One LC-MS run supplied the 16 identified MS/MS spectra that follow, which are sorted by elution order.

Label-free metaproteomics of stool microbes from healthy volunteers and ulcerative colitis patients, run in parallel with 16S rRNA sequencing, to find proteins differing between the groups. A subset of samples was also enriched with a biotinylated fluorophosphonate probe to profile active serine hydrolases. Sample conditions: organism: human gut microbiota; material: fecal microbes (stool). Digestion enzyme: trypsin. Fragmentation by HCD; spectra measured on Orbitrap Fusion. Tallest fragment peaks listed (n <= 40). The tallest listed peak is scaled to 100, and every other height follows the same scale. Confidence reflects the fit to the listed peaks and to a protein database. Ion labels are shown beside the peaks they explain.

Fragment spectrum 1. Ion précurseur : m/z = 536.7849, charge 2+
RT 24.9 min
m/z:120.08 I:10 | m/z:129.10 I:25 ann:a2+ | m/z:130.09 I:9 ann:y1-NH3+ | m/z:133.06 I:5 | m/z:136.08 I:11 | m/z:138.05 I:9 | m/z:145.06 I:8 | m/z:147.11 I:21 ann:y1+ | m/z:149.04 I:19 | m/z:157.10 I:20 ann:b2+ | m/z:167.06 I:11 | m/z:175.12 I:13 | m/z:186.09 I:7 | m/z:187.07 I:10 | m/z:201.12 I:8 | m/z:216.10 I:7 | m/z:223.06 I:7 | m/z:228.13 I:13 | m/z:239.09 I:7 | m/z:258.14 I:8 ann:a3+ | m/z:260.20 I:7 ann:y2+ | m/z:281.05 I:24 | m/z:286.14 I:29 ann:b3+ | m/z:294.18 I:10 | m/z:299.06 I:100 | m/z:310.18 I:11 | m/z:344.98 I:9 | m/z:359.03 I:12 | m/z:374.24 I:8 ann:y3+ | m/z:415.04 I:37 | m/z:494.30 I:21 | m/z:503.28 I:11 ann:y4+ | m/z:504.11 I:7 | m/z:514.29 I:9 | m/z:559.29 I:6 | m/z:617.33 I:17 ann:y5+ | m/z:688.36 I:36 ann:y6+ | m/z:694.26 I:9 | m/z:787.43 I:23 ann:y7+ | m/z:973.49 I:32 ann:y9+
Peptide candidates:
  VGEVANENLK: 99%
Modifications: none
Calculated mass: 1071.5560 Da
Precursor error: -0.7 ppm
Cleavages seen: 9 of 9
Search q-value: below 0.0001
Precursor neutral mass: 1071.555 Da
Order not fixed by the main ion series: none

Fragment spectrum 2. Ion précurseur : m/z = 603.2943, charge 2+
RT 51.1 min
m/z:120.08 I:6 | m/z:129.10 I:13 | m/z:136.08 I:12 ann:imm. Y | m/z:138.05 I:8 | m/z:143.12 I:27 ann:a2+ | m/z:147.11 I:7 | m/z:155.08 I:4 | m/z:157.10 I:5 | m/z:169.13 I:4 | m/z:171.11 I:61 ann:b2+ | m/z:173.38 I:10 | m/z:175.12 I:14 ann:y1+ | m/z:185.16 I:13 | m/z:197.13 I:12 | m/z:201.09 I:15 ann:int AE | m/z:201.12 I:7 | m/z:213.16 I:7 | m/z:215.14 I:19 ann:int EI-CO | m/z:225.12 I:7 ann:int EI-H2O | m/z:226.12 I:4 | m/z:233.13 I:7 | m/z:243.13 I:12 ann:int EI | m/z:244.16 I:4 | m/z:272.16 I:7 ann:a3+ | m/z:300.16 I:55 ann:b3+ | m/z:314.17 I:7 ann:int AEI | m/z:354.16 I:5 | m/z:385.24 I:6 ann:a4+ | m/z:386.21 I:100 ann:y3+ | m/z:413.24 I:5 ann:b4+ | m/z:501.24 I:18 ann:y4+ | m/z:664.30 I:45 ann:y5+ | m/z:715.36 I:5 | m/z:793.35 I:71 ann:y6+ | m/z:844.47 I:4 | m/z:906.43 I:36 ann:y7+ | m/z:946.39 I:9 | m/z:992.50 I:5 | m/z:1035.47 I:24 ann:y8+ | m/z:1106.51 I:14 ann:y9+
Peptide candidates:
  VAEIEYDPNR: 99%
Modifications: none
Calculated mass: 1204.5724 Da
Precursor error: +1.4 ppm
Cleavages seen: 8 of 9
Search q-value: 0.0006
Precursor neutral mass: 1204.574 Da
Order not fixed by the main ion series: P8-N9

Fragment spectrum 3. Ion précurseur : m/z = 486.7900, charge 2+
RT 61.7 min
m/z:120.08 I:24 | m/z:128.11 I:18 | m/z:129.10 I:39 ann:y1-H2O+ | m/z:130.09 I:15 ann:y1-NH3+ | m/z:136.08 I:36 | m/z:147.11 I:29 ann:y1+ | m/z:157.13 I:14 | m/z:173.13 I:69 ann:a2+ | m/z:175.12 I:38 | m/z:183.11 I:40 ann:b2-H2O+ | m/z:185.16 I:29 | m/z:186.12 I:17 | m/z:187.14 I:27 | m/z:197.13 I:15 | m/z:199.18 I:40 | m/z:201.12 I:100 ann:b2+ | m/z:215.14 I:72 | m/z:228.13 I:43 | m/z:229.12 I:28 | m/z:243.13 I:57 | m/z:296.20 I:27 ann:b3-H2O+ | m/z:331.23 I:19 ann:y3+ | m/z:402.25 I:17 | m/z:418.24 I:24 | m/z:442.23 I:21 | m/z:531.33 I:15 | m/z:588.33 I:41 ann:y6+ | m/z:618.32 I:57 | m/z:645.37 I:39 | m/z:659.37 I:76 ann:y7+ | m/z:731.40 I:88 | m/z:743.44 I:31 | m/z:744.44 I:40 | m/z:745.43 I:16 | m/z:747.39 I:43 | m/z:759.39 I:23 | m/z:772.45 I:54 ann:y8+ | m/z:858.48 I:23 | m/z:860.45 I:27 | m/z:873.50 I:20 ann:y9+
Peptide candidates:
  VTLAAADLAK: 99%
Modifications: none
Calculated mass: 971.5651 Da
Precursor error: +0.3 ppm
Cleavages seen: 6 of 9
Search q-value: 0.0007
Precursor neutral mass: 971.565 Da
Order not fixed by the main ion series: A5-D7, L8-A9

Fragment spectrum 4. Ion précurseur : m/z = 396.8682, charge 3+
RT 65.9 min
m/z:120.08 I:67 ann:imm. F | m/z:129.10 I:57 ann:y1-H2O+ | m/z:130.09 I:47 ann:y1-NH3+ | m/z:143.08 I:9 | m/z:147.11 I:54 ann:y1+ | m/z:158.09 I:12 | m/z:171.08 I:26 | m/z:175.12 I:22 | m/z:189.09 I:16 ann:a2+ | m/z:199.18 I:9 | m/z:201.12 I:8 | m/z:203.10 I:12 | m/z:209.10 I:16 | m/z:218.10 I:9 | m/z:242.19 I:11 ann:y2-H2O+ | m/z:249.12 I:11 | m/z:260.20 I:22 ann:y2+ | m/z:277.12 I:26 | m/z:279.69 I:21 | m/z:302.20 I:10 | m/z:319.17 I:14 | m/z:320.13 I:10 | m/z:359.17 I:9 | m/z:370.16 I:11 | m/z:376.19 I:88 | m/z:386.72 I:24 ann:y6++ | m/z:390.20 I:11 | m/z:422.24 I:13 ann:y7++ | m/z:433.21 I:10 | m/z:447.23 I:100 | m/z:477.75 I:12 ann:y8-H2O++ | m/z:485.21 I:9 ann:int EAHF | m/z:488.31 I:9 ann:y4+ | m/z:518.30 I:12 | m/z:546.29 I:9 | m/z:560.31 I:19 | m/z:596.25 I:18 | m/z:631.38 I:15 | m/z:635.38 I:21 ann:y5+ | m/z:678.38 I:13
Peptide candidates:
  DTEAHFEVLK: 99%
Modifications: none
Calculated mass: 1187.5823 Da
Precursor error: +0.4 ppm
Cleavages seen: 6 of 9
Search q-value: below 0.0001
Precursor neutral mass: 1187.583 Da
Order not fixed by the main ion series: D1-E3, E7-V8

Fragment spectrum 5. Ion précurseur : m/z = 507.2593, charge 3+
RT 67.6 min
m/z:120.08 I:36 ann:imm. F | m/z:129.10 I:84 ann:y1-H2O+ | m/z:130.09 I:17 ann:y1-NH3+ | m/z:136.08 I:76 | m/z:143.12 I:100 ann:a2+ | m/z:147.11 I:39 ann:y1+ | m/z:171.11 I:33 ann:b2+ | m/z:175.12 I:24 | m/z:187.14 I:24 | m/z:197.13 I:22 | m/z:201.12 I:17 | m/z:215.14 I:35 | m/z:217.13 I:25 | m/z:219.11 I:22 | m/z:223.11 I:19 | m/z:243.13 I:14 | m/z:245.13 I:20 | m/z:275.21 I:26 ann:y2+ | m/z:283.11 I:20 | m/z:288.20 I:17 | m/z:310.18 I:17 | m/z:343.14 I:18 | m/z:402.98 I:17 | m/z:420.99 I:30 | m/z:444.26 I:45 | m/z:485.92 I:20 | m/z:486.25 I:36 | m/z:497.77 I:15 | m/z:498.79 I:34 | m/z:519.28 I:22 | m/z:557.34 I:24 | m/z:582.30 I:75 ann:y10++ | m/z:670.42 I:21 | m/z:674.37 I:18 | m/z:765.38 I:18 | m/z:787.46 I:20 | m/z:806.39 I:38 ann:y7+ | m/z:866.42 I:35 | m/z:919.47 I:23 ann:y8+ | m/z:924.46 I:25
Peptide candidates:
  AVADPFLSEEADKK: 90%
Modifications: none
Calculated mass: 1518.7566 Da
Precursor error: -0.3 ppm
Cleavages seen: 6 of 13
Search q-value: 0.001
Precursor neutral mass: 1518.756 Da
Order not fixed by the main ion series: A1-V2, A3-D4, P5-F6, S8-D12

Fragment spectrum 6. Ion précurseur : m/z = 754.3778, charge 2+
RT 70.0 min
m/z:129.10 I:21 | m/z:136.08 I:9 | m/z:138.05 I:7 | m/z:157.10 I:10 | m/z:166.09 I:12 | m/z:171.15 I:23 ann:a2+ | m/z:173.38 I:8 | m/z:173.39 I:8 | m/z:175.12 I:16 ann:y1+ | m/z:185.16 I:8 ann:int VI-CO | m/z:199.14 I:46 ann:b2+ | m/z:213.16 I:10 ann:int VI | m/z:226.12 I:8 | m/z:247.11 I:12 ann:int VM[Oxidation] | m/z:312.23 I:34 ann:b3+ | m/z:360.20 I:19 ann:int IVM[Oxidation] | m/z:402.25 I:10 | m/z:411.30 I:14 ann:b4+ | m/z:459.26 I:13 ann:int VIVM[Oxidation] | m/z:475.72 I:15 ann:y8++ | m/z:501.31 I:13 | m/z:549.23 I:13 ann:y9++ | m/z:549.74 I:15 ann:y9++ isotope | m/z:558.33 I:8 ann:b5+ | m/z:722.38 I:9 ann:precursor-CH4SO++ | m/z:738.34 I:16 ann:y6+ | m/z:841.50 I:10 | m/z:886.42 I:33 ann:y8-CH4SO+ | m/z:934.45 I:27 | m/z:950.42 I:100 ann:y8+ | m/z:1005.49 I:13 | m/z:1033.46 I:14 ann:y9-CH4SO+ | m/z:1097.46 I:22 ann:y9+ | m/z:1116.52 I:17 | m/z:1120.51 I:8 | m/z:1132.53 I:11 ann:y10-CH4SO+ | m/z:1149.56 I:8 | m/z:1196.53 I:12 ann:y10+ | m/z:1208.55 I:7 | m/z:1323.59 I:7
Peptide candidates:
  VVIVM[Oxidation]PDTM[Oxidation]SVER: 99%
Modifications: oxidation on M5 and oxidation on M9
Calculated mass: 1506.7422 Da
Precursor error: -0.8 ppm
Cleavages seen: 6 of 12
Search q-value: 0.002
Precursor neutral mass: 1506.741 Da
Order not fixed by the main ion series: P6-D7, T8-E12

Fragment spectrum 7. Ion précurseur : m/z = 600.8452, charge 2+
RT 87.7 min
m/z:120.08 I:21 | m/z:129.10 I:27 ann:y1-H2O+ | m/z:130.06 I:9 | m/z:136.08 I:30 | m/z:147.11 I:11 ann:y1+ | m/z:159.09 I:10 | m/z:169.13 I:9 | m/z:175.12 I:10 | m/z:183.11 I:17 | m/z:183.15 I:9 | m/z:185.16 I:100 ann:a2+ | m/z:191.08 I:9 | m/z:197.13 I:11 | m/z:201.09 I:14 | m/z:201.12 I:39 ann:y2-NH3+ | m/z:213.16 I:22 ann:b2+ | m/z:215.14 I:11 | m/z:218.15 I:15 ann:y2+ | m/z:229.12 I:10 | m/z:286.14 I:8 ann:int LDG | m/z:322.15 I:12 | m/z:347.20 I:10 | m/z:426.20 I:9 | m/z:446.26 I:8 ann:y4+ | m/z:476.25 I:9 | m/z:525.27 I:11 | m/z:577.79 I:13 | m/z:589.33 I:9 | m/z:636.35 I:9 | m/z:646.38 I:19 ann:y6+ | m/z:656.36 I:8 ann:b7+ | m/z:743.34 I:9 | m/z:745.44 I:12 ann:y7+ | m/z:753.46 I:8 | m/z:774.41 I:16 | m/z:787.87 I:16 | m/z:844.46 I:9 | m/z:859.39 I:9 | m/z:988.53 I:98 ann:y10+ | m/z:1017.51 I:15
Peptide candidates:
  VLDGAVTVLDAK: 99%
Modifications: none
Calculated mass: 1199.6762 Da
Precursor error: -0.3 ppm
Cleavages seen: 7 of 11
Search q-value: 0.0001
Precursor neutral mass: 1199.676 Da
Order not fixed by the main ion series: V1-L2, D3-A5, L9-D10
Probable second peptide in the scan: EVAEYGHGWGQLEATR (3+, m/z 601.62): y1+ 175.12, b2+ 229.12, y3+ 347.20, y4+ 476.25, y5+ 589.33, y7+ 774.41, y9+ 1017.51

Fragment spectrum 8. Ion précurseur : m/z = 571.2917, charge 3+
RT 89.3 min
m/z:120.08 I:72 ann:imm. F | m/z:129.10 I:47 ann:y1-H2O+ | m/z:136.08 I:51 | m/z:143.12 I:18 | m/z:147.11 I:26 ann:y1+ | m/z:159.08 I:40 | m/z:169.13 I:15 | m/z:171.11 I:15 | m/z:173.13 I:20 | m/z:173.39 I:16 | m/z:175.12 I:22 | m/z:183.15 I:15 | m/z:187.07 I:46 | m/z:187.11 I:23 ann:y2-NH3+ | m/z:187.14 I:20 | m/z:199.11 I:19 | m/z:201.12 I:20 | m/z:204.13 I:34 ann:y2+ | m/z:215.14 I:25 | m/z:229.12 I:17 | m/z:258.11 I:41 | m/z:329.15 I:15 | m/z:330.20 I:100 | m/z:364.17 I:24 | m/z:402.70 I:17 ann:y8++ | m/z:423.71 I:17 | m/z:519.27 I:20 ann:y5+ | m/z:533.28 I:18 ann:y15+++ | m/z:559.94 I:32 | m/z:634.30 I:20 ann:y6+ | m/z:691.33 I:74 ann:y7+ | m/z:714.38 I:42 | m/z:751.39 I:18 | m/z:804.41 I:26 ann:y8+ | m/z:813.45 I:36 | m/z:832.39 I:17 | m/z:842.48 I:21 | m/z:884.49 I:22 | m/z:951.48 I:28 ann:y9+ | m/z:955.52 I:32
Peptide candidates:
  NPIVAHEFLGDSLDGK: 90%
Modifications: none
Calculated mass: 1710.8577 Da
Precursor error: -2.6 ppm
Cleavages seen: 8 of 15
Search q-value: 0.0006
Precursor neutral mass: 1710.853 Da
Order not fixed by the main ion series: P2-E7, S12-D14

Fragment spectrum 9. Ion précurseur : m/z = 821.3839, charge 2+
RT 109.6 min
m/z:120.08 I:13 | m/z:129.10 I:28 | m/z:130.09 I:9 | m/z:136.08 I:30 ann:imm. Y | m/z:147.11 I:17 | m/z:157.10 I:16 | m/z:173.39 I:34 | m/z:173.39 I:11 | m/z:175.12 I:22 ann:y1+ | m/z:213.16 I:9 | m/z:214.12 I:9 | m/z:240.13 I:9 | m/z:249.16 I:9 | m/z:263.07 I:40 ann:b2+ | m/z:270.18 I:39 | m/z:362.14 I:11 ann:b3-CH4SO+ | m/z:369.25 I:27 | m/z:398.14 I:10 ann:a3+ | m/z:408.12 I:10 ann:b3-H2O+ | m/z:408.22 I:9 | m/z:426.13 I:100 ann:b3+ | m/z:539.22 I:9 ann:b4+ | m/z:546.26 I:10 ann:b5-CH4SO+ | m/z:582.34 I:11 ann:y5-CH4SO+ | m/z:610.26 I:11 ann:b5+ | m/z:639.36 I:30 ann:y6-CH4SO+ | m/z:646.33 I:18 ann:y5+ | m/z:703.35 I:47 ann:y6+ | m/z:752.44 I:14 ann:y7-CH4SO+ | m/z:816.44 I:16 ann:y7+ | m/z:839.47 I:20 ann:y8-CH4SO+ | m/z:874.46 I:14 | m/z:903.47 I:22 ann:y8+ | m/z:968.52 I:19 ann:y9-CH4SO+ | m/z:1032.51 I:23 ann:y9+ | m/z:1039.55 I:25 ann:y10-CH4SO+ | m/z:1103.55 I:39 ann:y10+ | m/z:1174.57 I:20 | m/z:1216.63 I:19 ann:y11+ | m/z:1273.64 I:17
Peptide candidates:
  M[Oxidation]DYLAESLGPVQM[Oxidation]R: 99%
Modifications: oxidation on M1 and oxidation on M13
Calculated mass: 1640.7538 Da
Precursor error: -0.4 ppm
Cleavages seen: 9 of 13
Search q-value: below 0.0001
Precursor neutral mass: 1640.753 Da
Order not fixed by the main ion series: M1-D2, P10-M13

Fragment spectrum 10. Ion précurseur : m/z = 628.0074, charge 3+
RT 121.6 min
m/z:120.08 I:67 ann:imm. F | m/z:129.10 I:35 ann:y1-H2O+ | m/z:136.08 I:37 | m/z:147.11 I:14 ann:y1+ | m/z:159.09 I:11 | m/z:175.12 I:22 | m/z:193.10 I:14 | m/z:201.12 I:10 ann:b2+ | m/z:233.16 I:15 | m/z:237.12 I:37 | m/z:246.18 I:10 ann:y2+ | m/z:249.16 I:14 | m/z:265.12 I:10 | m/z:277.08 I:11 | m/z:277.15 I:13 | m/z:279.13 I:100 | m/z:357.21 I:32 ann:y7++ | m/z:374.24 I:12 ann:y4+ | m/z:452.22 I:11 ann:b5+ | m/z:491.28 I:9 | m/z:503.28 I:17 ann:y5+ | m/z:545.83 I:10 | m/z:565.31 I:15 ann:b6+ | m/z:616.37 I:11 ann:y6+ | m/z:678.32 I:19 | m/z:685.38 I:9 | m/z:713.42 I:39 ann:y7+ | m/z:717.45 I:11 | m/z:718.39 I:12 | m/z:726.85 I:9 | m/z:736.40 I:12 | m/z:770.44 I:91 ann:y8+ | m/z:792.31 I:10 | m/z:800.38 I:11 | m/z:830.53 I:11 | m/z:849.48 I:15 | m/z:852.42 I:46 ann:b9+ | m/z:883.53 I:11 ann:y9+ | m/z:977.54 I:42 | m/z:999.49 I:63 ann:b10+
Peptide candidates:
  VTGGHISAEFIGPIEAGVK: 99%
Modifications: none
Calculated mass: 1880.9996 Da
Precursor error: +0.4 ppm
Cleavages seen: 12 of 18
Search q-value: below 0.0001
Precursor neutral mass: 1881.000 Da
Order not fixed by the main ion series: V1-T2, G3-H5, S7-E9, A16-G17

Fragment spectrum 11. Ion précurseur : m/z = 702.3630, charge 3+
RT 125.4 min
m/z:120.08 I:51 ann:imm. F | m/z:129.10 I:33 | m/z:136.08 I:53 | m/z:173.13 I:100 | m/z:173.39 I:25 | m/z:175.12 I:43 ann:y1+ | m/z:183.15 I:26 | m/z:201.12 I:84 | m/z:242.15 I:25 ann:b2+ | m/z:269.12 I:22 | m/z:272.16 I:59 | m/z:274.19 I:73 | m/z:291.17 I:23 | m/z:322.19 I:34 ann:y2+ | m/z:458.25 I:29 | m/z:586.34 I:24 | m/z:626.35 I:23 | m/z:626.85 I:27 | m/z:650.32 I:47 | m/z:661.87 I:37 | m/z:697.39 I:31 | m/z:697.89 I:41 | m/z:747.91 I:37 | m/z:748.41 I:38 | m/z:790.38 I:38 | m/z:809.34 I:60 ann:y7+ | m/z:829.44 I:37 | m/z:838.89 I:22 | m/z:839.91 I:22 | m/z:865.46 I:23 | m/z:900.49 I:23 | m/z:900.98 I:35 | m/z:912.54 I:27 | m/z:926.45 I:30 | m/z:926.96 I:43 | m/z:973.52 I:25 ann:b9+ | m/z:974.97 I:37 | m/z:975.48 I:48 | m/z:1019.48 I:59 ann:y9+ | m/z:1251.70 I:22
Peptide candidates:
  LQANAHPIQLPIGAEDDFR: 90%
Modifications: none
Calculated mass: 2104.0702 Da
Precursor error: -1.4 ppm
Cleavages seen: 6 of 18
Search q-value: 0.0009
Precursor neutral mass: 2104.067 Da
Order not fixed by the main ion series: L1-Q2, A3-Q9, P11-I12, G13-D17

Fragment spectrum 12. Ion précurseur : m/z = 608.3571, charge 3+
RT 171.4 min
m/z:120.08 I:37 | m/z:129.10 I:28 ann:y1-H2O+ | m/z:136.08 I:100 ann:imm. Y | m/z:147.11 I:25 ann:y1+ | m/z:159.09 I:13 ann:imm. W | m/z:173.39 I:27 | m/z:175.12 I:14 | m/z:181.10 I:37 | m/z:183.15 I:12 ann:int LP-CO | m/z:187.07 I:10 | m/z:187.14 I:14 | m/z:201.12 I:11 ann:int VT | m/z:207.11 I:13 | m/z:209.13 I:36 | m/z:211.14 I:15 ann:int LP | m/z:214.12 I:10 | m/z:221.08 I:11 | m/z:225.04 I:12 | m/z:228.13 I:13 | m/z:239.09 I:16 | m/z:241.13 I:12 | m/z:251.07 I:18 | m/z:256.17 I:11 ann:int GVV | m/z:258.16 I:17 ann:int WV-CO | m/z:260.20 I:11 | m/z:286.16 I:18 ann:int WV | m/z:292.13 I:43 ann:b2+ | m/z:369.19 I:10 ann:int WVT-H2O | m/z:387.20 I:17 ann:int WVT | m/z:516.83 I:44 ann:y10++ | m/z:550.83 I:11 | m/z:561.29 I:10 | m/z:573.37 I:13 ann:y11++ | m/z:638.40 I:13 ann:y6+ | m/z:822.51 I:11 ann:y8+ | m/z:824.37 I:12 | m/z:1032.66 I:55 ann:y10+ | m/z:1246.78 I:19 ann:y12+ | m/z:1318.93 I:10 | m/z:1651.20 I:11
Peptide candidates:
  YQWVTLPLAIHGVVVK: 90%
Modifications: none
Calculated mass: 1822.0505 Da
Precursor error: -0.6 ppm
Cleavages seen: 7 of 15
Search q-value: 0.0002
Precursor neutral mass: 1822.049 Da
Order not fixed by the main ion series: Y1-Q2, W3-V4, P7-L8, A9-I10, H11-V15

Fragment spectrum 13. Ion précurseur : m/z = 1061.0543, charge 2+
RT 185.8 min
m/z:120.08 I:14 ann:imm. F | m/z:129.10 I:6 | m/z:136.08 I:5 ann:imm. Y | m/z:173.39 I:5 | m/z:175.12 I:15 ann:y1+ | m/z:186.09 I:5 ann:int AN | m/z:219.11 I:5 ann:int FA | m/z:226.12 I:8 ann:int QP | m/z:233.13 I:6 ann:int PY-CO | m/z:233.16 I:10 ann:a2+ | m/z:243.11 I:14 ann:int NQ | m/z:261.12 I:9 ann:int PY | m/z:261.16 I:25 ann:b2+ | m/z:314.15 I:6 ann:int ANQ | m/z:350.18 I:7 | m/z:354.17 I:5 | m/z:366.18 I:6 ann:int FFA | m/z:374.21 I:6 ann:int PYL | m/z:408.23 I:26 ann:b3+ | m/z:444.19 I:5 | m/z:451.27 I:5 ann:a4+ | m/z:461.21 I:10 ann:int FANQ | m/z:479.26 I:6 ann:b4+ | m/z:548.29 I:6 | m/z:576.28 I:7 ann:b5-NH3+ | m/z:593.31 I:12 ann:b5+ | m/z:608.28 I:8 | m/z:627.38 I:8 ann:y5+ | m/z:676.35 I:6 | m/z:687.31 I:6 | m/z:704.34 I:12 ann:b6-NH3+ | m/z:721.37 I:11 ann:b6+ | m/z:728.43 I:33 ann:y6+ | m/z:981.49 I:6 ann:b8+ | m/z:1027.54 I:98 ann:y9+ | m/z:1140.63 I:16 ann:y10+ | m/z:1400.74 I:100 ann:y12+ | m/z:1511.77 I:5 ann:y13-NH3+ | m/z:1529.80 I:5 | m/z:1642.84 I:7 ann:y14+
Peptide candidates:
  IFFANQPYLPSDTPELLR: 99%
Modifications: none
Calculated mass: 2120.0942 Da
Precursor error: -0.1 ppm
Cleavages seen: 10 of 17
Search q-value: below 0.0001
Precursor neutral mass: 2120.094 Da
Order not fixed by the main ion series: I1-F2, P7-Y8, P10-D12, P14-L17

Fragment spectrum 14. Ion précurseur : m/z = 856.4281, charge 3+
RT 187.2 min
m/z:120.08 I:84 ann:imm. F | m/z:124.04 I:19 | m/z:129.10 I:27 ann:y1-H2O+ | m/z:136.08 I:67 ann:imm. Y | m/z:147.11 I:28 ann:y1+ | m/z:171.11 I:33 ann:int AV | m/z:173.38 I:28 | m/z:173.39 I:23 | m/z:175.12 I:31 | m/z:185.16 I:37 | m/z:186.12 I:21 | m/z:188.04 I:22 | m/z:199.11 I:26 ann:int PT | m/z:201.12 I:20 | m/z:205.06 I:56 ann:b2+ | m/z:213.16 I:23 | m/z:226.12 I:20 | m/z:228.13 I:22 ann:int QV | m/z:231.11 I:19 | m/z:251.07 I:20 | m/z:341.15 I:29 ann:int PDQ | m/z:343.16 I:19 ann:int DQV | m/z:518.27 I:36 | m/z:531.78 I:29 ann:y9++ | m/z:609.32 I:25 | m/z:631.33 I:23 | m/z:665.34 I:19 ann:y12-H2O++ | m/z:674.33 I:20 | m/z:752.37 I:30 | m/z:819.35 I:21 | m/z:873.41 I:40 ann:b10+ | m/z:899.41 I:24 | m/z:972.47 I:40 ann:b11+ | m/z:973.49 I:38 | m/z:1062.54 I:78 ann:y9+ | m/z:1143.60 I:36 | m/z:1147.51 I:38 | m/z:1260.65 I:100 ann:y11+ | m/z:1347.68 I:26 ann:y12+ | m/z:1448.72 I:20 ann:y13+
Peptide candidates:
  GM[Oxidation]LDAAVAGAVFTSPTPDQVYEAIK: 90%
Modifications: oxidation on M2
Calculated mass: 2566.2625 Da
Precursor error: -0.0 ppm
Cleavages seen: 8 of 24
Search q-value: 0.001
Precursor neutral mass: 2566.262 Da
Order not fixed by the main ion series: G1-M2, L3-A10, P15-T16, P17-I24

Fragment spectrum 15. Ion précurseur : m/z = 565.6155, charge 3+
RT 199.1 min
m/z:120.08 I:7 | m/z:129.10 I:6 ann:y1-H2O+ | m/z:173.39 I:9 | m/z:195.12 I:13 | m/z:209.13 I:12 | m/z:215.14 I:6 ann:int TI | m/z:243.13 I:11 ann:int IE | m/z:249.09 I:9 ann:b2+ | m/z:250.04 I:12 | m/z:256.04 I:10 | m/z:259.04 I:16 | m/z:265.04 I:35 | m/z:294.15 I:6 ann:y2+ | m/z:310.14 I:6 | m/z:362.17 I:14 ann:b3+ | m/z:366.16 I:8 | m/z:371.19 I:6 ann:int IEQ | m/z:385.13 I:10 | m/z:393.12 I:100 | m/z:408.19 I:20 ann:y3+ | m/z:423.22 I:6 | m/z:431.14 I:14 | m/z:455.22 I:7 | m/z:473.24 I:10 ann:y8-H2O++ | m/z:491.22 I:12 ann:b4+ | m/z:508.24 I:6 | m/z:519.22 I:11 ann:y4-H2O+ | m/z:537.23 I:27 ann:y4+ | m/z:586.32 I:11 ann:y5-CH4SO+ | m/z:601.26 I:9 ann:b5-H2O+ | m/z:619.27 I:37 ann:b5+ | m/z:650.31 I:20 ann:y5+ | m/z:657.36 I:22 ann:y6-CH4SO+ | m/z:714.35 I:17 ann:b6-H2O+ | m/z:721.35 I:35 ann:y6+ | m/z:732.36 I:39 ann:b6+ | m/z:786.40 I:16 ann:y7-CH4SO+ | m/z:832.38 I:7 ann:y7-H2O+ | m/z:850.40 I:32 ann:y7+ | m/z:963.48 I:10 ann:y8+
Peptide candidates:
  M[Oxidation]TIEQILEAIENM[Oxidation]K: 99%
Modifications: oxidation on M1 and oxidation on M13
Calculated mass: 1693.8267 Da
Precursor error: -1.2 ppm
Cleavages seen: 11 of 13
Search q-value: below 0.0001
Precursor neutral mass: 1693.825 Da
Order not fixed by the main ion series: M1-T2, M13-K14

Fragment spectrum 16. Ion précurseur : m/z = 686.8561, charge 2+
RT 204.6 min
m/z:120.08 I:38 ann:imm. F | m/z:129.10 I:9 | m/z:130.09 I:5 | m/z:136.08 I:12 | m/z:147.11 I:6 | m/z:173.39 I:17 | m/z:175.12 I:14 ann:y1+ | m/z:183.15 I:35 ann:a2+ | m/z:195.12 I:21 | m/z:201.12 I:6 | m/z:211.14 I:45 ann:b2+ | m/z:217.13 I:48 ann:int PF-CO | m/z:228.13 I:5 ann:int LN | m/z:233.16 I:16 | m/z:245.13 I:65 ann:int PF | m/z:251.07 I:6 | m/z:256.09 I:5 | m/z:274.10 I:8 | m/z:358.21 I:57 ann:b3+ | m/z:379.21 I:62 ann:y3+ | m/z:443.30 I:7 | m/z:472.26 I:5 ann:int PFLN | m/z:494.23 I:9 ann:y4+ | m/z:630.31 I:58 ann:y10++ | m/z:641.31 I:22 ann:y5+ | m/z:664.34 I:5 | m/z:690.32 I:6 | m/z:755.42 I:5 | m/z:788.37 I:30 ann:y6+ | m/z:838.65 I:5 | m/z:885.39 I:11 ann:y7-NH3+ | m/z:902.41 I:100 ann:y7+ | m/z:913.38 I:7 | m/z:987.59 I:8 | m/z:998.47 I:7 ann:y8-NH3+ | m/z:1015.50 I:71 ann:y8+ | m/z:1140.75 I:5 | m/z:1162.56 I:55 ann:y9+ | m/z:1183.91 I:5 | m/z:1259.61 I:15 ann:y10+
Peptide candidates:
  IPFLNFFDGFR: 99%
Modifications: none
Calculated mass: 1371.6976 Da
Precursor error: +0.1 ppm
Cleavages seen: 9 of 10
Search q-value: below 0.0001
Precursor neutral mass: 1371.698 Da
Order not fixed by the main ion series: G9-F10